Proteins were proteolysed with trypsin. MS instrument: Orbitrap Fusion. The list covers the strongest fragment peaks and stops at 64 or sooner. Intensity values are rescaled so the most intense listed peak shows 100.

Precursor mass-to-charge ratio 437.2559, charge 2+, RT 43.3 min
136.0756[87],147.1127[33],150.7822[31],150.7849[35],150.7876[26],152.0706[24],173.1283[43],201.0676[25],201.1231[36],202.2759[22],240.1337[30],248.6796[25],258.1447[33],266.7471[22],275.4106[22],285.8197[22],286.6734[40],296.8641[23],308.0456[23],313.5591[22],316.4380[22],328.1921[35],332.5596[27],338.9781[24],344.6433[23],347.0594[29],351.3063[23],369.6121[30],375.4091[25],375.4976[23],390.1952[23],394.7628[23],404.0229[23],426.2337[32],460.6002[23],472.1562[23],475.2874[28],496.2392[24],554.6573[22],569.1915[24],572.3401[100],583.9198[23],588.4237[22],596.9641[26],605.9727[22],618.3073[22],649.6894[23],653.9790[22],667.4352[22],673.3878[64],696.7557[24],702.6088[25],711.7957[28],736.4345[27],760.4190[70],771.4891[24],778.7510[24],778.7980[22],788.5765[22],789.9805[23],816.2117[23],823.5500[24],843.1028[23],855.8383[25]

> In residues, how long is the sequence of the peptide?
8 residues long.

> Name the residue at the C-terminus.
K = lysine.

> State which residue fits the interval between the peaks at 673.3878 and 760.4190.
Delta = 87.0312; match: serine (S) (residue mass 87.0320).

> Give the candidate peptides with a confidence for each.
1. ISTPSLQK | 0.99

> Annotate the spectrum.
147.1127: y(1) | 475.2874: y(4) | 572.3401: y(5) | 286.6734: y(5)^2+ | 673.3878: y(6) | 760.4190: y(7) | 201.1231: b(2) | 258.1447: y(2)-17 | 328.1921: y(6)-18^2+ | 173.1283: a(2) | 426.2337: int. PSLQ